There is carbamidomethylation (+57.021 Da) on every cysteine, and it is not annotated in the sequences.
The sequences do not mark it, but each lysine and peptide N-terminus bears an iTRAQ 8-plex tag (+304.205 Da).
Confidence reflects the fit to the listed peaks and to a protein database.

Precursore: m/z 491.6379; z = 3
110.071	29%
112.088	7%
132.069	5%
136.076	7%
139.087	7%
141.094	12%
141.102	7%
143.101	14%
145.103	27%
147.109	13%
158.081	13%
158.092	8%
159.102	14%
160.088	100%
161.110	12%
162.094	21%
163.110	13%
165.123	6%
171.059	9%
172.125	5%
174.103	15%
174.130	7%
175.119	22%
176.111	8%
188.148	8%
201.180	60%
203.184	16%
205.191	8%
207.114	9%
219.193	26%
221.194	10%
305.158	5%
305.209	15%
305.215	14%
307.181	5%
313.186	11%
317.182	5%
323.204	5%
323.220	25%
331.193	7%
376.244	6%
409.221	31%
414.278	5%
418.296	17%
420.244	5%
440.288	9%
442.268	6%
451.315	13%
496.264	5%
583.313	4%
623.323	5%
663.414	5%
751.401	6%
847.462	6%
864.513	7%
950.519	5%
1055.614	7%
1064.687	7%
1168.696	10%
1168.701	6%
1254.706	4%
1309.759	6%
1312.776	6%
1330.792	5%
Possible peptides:
1. LKVDSFR | good
Modified residues: only the fixed ones
Formula: C53[13C]14H113N17[15N]2O17
Calculated monoisotopic mass: 1471.8972 Da
Backbone bonds with an ion: 4 of 6
Source protein: Proteasome activator complex subunit 3 (Psme3, P61290)
Residues: 13-19
Species: Mus musculus
Measured neutral mass: 1471.892 Da
Matched peaks: y3 = 409.221, y1 = 175.119, b1 = 418.296, tag ion = 305.215, y1-NH3 = 158.092, b4 = 1064.687, imm(R-NH3) = 112.088, y6 = 1055.614, y5 = 623.323, y2-NH3 = 305.158

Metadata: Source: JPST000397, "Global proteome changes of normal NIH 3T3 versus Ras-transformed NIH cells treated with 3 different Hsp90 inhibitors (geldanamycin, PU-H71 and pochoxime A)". Species: Mus musculus. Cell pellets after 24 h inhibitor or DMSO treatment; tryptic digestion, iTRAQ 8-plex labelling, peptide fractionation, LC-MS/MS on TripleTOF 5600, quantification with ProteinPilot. Proteins were proteolysed with trypsin. The data come from TripleTOF 5600.